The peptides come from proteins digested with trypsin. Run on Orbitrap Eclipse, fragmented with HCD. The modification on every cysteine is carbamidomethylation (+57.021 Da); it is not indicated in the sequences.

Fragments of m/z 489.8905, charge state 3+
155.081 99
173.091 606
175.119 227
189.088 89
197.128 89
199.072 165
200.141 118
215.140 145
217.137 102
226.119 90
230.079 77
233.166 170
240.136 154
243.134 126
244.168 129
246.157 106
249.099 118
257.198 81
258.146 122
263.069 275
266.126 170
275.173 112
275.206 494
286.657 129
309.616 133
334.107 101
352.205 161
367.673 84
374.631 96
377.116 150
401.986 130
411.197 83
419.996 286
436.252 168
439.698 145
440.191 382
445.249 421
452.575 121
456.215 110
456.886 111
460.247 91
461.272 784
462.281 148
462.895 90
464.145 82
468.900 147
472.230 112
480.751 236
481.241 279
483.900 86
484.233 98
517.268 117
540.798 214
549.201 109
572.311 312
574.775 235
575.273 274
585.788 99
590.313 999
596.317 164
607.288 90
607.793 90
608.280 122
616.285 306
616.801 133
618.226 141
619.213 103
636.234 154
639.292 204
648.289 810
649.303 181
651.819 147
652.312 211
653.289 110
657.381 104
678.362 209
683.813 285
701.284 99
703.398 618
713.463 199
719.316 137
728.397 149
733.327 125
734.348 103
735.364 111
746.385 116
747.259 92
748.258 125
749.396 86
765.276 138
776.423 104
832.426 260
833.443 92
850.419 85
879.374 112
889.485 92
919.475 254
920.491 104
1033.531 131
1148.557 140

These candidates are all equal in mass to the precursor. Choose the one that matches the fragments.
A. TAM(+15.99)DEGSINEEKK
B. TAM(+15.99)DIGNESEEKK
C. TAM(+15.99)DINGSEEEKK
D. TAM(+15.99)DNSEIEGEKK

The peptide is TAM(+15.99)DNSEIEGEKK (D). Matches (b and y ions) = 8 for A, 9 for B, 9 for C and 18 for D.

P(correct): 0.99
Fragment matches: 275.206 is y(2), 461.272 is y(4), 590.313 is y(5), 703.398 is y(6), 352.205 is y(6)++, 832.426 is y(7), 919.475 is y(8), 460.247 is y(8)++, 1033.531 is y(9), 517.268 is y(9)++, 1148.557 is y(10), 574.775 is y(10)++, 648.289 is y(11)++, 683.813 is y(12)++, 173.091 is b(2), 549.201 is b(5), 636.234 is b(6), 765.276 is b(7), 257.198 is y(2)-H2O, 572.311 is y(5)-H2O, 286.657 is y(5)-H2O++, 639.292 is y(11)-H2O++, 155.081 is b(2)-H2O, 618.226 is b(6)-H2O, 619.213 is b(6)-NH3, 747.259 is b(7)-H2O, 748.258 is b(7)-NH3, 215.140 is int(EI-CO), 230.079 is int(DN), 240.136 is int(EK-H2O), 243.134 is int(EI), 258.146 is int(EK), 263.069 is int(M(+15.99)D), 334.107 is int(AM(+15.99)D), 377.116 is int(M(+15.99)DN), 464.145 is int(M(+15.99)DNS), 575.273 is y(10)++ isotope